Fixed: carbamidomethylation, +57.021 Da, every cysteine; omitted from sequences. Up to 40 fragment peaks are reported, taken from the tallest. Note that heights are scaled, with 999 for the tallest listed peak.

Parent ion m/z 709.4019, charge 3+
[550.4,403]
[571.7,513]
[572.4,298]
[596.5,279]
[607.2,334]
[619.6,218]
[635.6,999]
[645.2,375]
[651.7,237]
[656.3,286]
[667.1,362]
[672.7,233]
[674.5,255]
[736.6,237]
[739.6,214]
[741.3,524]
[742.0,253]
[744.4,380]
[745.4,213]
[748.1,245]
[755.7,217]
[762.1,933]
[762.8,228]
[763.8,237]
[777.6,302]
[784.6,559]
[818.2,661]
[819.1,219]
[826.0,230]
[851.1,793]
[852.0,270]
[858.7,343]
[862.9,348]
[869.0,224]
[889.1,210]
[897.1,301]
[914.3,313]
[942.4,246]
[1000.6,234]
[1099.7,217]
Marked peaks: 635.6 b13 2+; 784.6 y15 2+; 550.4 b11 2+; 744.4 y6; 645.2 y5; 862.9 b17 2+; 607.2 b12 2+; 914.3 y8; 1000.6 b10; 1099.7 b11; 745.4 y6 isotope
Best match: LPGQYSLAAVVLGLVQS(fo)LNR
Estimated probability: 0.35

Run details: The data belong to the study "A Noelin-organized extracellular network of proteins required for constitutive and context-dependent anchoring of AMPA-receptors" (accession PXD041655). Organisms in this study: Mus musculus and Rattus norvegicus. Sample details: method: Orbitrap Elite, nanoLC-MS/MS, CID top-10, positive; genotype: wild type; treatment: affinity purification with anti-GluA1-4 antibody mix. Digestion was done with trypsin. Fragment ions were generated by CID. The fragment scans are low resolution (about ±0.5 m/z).